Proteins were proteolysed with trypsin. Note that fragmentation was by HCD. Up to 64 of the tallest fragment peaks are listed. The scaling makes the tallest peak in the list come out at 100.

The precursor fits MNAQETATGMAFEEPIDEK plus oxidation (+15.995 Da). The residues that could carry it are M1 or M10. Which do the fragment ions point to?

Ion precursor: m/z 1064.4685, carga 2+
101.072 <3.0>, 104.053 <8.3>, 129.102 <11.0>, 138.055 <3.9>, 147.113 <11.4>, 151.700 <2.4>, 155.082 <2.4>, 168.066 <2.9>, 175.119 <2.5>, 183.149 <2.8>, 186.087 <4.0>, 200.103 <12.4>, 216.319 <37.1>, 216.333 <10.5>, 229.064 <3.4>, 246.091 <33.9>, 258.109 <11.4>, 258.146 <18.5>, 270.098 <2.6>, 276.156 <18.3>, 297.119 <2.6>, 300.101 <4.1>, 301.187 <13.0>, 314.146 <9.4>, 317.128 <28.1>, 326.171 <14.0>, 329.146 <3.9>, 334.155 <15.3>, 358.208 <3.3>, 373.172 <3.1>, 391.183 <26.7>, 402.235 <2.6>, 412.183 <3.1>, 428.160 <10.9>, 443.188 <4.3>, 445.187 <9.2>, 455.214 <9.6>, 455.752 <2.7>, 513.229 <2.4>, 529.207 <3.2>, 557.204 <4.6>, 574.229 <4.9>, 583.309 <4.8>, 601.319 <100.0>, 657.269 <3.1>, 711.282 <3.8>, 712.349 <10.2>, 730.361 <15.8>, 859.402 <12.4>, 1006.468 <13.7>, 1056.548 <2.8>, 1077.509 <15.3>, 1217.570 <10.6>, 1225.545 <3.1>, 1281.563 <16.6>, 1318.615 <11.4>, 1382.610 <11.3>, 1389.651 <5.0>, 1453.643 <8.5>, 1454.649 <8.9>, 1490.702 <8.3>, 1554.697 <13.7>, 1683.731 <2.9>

b2+ at 246.091, b3+ at 317.128 and y11+ at 1281.563 will fit M10 but will not fit M1. The position is M10, as in MNAQETATGM(ox)AFEEPIDEK.

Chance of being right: 99%
Fragment assignments: y5+ at 601.32 | b2+ at 246.09 | b3+ at 317.13 | y3+ at 391.18 | y2-H2O+ at 258.15 | y2+ at 276.16 | y11+ at 1281.56 | y6+ at 730.36 | y9+ at 1077.51 | int(PID) at 326.17 | y8+ at 1006.47 | y14+ at 1554.70 | int(AQ) at 200.10 | y7+ at 859.40 | y1+ at 147.11 | int(QE) at 258.11 | y12-CH4SO+ at 1318.62 | y12+ at 1382.61 | y1-H2O+ at 129.10 | b4-NH3+ at 428.16 | y11-CH4SO+ at 1217.57 | y6-H2O+ at 712.35 | int(EPID) at 455.21 | int(NAQ) at 314.15 | b4+ at 445.19 | y13+ isotope at 1454.65 | y13+ at 1453.64 | immonium M at 104.05 | y14-CH4SO+ at 1490.70 | y13-CH4SO+ at 1389.65 | b5+ at 574.23 | y5-H2O+ at 583.31 | b5-NH3+ at 557.20 | int(NAQE) at 443.19 | b3-NH3+ at 300.10 | int(NA) at 186.09 | int(AQE) at 329.15 | b2-NH3+ at 229.06 | y3-H2O+ at 373.17 | b6-H2O+ at 657.27 | immonium Q at 101.07 | y15+ at 1683.73